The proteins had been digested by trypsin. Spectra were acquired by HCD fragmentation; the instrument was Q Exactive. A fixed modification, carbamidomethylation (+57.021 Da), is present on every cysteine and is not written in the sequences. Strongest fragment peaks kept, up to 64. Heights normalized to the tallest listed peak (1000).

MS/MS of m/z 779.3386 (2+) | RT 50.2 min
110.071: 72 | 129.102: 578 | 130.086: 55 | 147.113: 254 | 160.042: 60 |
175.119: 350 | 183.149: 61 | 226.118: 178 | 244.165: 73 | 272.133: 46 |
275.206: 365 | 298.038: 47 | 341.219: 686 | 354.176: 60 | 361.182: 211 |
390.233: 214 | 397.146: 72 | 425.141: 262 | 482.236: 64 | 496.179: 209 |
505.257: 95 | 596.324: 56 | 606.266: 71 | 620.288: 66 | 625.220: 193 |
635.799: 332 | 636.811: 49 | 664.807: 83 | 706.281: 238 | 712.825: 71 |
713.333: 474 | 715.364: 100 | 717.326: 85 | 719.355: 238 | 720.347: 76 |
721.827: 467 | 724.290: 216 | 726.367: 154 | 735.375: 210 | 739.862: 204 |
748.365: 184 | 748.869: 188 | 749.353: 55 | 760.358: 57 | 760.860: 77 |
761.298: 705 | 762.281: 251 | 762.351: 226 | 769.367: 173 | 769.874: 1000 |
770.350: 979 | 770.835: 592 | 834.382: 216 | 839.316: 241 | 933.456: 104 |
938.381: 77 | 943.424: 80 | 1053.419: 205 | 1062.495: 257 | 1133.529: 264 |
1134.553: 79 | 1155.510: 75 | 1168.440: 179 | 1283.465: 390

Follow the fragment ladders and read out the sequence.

Since the precursor at m/z 779.3386 has charge 2+, its neutral mass is 1556.663 Da.

The y-ion series, read from the C-terminus, with a start of 19.018 (water plus a proton):
y1 147.113: +128.095 = K
y2 275.206: +128.093 = K
y3 390.233: +115.027 = D
y4 505.257: +115.024 = D
y5 620.288: +115.031 = D
y6 719.355: +99.067 = V
y7 834.382: +115.027 = D
y8 933.456: +99.074 = V
y9 1062.495: +129.039 = E
y10 1133.529: +71.034 = A
The whole peptide (MH+) lies 424.14 above the last y ion, matching a gap (residues unknown)

b ions in order from the N-terminus, measured from a proton (1.007):
b? 425.141: +424.134 = a gap (residues unknown)
b? 496.179: +71.038 = A
b? 625.220: +129.041 = E
b? 724.290: +99.070 = V
b? 839.316: +115.026 = D
b? 938.381: +99.065 = V
b? 1053.419: +115.038 = D
b? 1168.440: +115.021 = D
b? 1283.465: +115.025 = D
Between the last b ion and the whole peptide (MH+ - H2O): 256.19 = tentatively K + K

From these steps alone: {424.134}AEVDVDDDKK.

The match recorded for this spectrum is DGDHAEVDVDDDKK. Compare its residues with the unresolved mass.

DGDH accounts for the 424.134 gap (calc. 424.134).
The whole peptide comes to 1556.659 Da, against 1556.663 measured.

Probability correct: 0.99
Peak annotations:
y1	147.113
y2	275.206
y3	390.233
y4	505.257
y5	620.288
y6	719.355
y7	834.382
y8	933.456
y9	1062.495
y10	1133.529
y11^2+	635.799
y13^2+	721.827
b4	425.141
b5	496.179
b6	625.220
b7	724.290
b8	839.316
b9	938.381
b10	1053.419
b11	1168.440
b12	1283.465
b13^2+	706.281
y1-H2O	129.102
y1-NH3	130.086
y13-H2O^2+	712.825
a4	397.146
imm. H	110.071